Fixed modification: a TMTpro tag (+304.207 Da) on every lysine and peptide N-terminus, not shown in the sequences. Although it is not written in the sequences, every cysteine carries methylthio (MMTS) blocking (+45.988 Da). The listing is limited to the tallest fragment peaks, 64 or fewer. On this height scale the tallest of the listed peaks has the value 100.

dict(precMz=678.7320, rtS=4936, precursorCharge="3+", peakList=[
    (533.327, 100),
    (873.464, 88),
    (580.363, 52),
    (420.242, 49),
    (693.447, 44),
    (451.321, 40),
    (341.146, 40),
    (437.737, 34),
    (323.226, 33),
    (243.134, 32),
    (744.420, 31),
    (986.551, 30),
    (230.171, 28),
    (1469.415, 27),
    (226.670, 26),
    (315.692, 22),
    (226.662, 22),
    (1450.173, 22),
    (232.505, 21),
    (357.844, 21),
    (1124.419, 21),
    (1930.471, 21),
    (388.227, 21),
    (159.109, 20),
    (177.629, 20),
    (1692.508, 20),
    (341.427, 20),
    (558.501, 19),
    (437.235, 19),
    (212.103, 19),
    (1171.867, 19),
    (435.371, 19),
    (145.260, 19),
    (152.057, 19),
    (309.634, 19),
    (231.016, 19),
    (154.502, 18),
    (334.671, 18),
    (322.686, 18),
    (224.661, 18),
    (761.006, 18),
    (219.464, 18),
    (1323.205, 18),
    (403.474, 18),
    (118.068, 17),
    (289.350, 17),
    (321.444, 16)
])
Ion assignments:
451.32	y1
580.36	y2
693.45	y3
420.24	b1
533.33	b2
744.42	b4
873.46	b5
986.55	b6
341.15	internal PNE
Assignment: DLPNELIELLEK
Confidence: 0.99
Formula: C80[13C]14H158N16[15N]4O28 | Mass error: -8.0 ppm | Intensity explained: 37% | Backbone bonds with an ion: 8 of 11 | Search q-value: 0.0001 | Precursor neutral mass: 2033.174 Da | Peptide ends: one end was not made by the enzyme | Order taken from the database: P3-N4, I7-L9

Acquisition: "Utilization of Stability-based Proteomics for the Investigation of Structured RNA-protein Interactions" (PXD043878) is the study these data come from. This sample is of Homo sapiens origin. Sample conditions: strain: LNCaP; material: nuclear lysate. Protein digestion was performed with trypsin. The measurements used Orbitrap Exploris 480 as the mass spectrometer and HCD for fragmentation.